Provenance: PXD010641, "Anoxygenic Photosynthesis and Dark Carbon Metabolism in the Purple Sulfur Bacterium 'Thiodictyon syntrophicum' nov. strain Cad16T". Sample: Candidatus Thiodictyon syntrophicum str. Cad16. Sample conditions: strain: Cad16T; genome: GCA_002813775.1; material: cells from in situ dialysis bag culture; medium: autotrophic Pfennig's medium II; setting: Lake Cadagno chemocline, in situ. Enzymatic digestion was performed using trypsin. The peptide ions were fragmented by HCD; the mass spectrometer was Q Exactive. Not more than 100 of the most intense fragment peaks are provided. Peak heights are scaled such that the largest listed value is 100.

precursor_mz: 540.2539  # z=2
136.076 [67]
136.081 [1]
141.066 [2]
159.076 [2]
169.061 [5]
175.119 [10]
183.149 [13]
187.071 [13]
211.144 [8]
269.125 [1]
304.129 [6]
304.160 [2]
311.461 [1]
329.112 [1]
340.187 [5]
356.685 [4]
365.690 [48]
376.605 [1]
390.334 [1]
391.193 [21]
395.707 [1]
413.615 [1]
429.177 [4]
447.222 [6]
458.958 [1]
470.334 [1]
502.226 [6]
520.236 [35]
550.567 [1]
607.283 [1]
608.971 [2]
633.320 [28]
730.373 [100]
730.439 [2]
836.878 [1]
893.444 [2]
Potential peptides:
- EGYPLESER	confident, 99%
PTMs: none
Formula: C46H70N12O18
Monoisotopic mass: 1078.4931 Da
Intensity explained: 94%
Bond coverage: 7 of 8
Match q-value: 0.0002
Fragment ions: imm. Y 136.076 | a2 159.076 | b2-H2O 169.061 | y1 175.119 | int(PL-CO) 183.149 | b2 187.071 | int(PL) 211.144 | y2 304.160 | int(PLE) 340.187 | y6-H2O^2+ 356.685 | y6^2+ 365.690 | y3 391.193 | b4-H2O 429.177 | y7^2+ 447.222 | y4-H2O 502.226 | y4 520.236 | y5 633.320 | y6 730.373 | y7 893.444